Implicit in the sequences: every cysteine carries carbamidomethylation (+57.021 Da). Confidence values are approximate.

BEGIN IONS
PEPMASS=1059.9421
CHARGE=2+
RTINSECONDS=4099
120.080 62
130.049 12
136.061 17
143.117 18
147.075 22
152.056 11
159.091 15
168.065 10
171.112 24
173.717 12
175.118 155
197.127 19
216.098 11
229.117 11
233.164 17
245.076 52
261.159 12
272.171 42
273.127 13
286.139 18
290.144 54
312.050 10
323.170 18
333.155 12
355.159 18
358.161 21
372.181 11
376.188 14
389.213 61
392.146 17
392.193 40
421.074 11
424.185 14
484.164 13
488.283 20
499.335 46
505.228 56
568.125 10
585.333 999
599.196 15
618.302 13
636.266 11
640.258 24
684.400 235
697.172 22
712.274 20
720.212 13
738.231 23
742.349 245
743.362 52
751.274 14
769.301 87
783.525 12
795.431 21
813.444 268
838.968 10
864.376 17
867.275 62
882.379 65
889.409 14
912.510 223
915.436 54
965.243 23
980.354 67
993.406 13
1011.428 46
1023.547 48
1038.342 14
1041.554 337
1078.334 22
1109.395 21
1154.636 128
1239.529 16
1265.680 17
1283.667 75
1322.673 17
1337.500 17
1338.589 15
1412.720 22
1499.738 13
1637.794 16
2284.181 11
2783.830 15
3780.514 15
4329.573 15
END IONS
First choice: AVDS[+79.9663]S[+79.9663]SEEIEVEVPVVDR
P(correct): 0.85
Close rivals: AVDS[+79.9663]SS[+79.9663]EEIEVEVPVVDR (0.10)
Modified residues: phosphorylation on S4 and phosphorylation on S5
Chemical formula: C82H137N21O40P2
Precursor mass error: -5.2 ppm
Explained intensity: 67%
Bond coverage: 14 of 17
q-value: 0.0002
Organism: Mus musculus
Measured neutral mass: 2117.870 Da
Interpreted peaks (first sequence): 143.12: a2, 171.11: b2, 175.12: y1, 197.13: internal-VP, 229.12: internal-EV, 286.14: b3, 290.14: y2, 355.16: b4-H3PO4, 358.16: internal-EVE, 389.21: y3, 488.28: y4, 585.33: y5, 684.40: y6, 738.23: b7-H3PO4, 795.43: y7-H2O, 813.44: y7, 867.28: b8-H3PO4, 912.51: y8, 965.24: b8, 980.35: b9-H3PO4, 1023.55: y9-H2O, 1041.55: y9, 1078.33: b9, 1109.40: b10-H3PO4, 1154.64: y10, 1283.67: y11, 1337.50: b12-H3PO4, 1412.72: y12

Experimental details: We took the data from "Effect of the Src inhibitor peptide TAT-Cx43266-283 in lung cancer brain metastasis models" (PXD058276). The sample originates from Mus musculus. Sample conditions: extract: phosphopeptides (titanium dioxide enrichment). Cleavage enzyme: trypsin. Mass spectrometer used: Q Exactive.